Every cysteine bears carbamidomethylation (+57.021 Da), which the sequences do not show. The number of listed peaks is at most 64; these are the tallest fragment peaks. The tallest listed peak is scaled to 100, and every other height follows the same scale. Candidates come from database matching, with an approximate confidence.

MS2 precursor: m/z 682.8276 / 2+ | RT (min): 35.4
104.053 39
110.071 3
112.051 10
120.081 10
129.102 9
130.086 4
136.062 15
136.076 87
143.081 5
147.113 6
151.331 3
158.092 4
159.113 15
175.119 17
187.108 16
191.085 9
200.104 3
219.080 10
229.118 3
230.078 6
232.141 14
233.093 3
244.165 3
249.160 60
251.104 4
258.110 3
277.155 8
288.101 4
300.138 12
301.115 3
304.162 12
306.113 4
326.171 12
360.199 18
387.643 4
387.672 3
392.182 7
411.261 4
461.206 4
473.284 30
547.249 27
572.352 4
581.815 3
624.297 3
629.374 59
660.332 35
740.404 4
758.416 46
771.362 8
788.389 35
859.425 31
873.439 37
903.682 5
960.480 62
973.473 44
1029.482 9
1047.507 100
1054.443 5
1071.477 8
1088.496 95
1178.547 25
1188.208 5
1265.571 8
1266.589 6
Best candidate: YLDNAQLNEER, 99%
Modified residues: none; Molecular formula: C57H89N17O22; Precursor mass error: +2.8 ppm; Matched intensity: 43%; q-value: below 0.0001; Source protein: Cytoplasmic filament protein A (cfpA, Q9RR47); Residues: 392-402; Observed mass: 1363.641 Da; Order not fixed by the main ion series: Y1-L2, N8-E9
Identified fragments:
104.053 39 ?
110.071 3 ?
112.051 10 ?
120.081 10 ?
129.102 9 ?
130.086 4 ?
136.062 15 ?
136.076 87 Y immonium
143.081 5 ?
147.113 6 ?
151.331 3 ?
158.092 4 y1-NH3
159.113 15 ?
175.119 17 y1
187.108 16 ?
191.085 9 ?
200.104 3 internal AQ
219.080 10 ?
229.118 3 internal LD
230.078 6 internal DN
232.141 14 ?
233.093 3 ?
244.165 3 ?
249.160 60 a2
251.104 4 ?
258.110 3 ?
277.155 8 b2
288.101 4 ?
300.138 12 ?
301.115 3 internal DNA
304.162 12 y2
306.113 4 ?
326.171 12 ?
360.199 18 ?
387.643 4 ?
387.672 3 ?
392.182 7 b3
411.261 4 ?
461.206 4 ?
473.284 30 ?
547.249 27 y4
572.352 4 ?
581.815 3 ?
624.297 3 ?
629.374 59 ?
660.332 35 y5
740.404 4 ?
758.416 46 ?
771.362 8 y6-NH3
788.389 35 y6
859.425 31 y7
873.439 37 ?
903.682 5 ?
960.480 62 ?
973.473 44 y8
1029.482 9 ?
1047.507 100 ?
1054.443 5 ?
1071.477 8 y9-NH3
1088.496 95 y9
1178.547 25 ?
1188.208 5 ?
1265.571 8 ?
1266.589 6 ?

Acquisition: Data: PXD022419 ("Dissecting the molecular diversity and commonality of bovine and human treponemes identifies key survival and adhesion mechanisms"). Sample conditions: organism: Treponema phagedenis; material: cell pellet. The enzyme used for digestion was trypsin. Instrument | Q Exactive.